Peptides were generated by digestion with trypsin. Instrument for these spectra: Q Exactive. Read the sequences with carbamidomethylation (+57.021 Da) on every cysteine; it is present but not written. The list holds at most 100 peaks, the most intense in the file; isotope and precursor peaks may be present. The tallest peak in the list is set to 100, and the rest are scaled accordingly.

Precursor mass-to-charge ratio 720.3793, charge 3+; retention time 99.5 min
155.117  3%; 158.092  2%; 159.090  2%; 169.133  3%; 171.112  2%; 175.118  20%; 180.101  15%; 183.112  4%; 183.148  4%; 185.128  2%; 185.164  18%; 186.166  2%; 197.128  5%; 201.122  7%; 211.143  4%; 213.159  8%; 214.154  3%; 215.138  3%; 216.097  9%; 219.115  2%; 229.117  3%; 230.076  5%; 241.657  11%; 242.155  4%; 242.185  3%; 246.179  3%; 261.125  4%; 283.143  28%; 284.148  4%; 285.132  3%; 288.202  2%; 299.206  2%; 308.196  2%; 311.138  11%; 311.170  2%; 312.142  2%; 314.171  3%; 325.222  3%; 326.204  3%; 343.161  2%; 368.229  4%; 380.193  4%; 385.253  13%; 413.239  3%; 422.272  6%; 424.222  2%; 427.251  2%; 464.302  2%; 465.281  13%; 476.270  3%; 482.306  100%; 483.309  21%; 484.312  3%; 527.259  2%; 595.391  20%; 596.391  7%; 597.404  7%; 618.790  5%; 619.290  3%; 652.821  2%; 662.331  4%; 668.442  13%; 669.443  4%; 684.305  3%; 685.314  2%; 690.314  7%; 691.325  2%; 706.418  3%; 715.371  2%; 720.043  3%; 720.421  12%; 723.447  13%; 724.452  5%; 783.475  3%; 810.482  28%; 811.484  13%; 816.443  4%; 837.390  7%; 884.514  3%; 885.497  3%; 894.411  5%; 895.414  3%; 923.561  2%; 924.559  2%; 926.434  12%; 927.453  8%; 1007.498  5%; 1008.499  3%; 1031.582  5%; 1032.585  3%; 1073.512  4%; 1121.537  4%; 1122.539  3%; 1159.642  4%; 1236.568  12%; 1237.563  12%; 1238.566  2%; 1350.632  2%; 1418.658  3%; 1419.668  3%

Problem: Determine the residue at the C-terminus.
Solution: R (arginine).

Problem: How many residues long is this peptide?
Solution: Peptide length = 18 residues.

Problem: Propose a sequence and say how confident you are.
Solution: YFLEHFGLNDLSQLPPLR
Estimated probability: 99%

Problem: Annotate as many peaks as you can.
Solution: 158.092 y1-NH3 | 171.112 GL internal | 175.118 y1 | 183.112 LS-H2O internal | 183.148 LP-CO internal | 201.122 LS internal | 211.143 LP internal | 216.097 SQ internal | 229.117 DL internal | 230.076 ND internal | 241.657 y4^2+ | 283.143 a2 | 284.148 a2 iso1 | 285.132 HF internal | 288.202 y2 | 308.196 LPP internal | 311.138 b2 | 312.142 b2 iso1 | 343.161 LND internal | 368.229 y3-NH3 | 380.193 LEH internal | 385.253 y3 | 424.222 b3 | 465.281 y4-NH3 | 482.306 y4 | 483.309 y4 iso1 | 484.312 y4 iso2 | 527.259 FLEH internal | 595.391 y5 | 596.391 y5 iso1 | 618.790 b10^2+ | 619.290 b10^2+ iso1 | 706.418 y6-NH3 | 723.447 y6 | 724.452 y6 iso1 | 810.482 y7 | 811.484 y7 iso1 | 837.390 b6 | 894.411 b7 | 895.414 b7 iso1 | 923.561 y8 | 924.559 y8 iso1 | 927.453 b16-H2O^2+ | 1007.498 b8 | 1008.499 b8 iso1 | 1121.537 b9 | 1122.539 b9 iso1 | 1236.568 b10 | 1237.563 b10 iso1 | 1238.566 b10 iso2 | 1418.658 b12-H2O | 1419.668 b12-H2O iso1

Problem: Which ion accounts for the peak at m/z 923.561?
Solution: The m/z 923.561 peak is y8, meaning the last 8 residues (LSQLPPLR), charge 1+.

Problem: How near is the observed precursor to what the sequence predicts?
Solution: m/z calculated: 720.3810. Resulting error: -2.3 ppm.